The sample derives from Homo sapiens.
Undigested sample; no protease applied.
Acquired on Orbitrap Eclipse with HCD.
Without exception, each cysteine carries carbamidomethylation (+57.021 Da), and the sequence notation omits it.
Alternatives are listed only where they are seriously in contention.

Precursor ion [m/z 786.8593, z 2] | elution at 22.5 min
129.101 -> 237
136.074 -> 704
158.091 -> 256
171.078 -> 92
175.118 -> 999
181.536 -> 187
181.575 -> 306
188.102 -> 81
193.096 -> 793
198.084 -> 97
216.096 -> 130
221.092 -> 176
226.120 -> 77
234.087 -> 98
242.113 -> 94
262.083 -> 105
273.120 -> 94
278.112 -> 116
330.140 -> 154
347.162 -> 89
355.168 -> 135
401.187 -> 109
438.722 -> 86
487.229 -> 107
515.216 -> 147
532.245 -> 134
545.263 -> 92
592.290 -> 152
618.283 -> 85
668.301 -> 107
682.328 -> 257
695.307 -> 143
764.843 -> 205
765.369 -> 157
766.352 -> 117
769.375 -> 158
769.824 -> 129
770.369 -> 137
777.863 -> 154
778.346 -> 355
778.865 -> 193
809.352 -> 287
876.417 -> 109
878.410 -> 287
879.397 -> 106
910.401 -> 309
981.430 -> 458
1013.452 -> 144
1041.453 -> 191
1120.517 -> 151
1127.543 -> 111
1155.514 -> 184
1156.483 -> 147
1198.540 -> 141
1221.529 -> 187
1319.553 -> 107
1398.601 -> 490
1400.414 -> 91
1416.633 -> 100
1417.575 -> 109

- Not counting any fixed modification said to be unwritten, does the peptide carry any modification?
  Nope.

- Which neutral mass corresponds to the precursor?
  Neutral mass: 1571.704 Da; formula: (m/z − 1.00728) × 2.

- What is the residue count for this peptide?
  14 residues.

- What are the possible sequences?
  GYNTRATNYNAGDR - secure

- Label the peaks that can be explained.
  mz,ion
136.074,immonium Y
158.091,y1-NH3
175.118,y1
188.102,int NT-CO
193.096,a2
216.096,int NT
221.092,b2
273.120,y2-NH3
278.112,int YN
330.140,y3-NH3
347.162,y3
515.216,y5-NH3
532.245,y5
592.290,b5
668.301,y12-NH3++
695.307,y6
777.863,parent-H2O++
778.346,parent-NH3++
809.352,y7
878.410,b8
910.401,y8
981.430,y9
1120.517,y10-NH3
1155.514,b10
1398.601,b13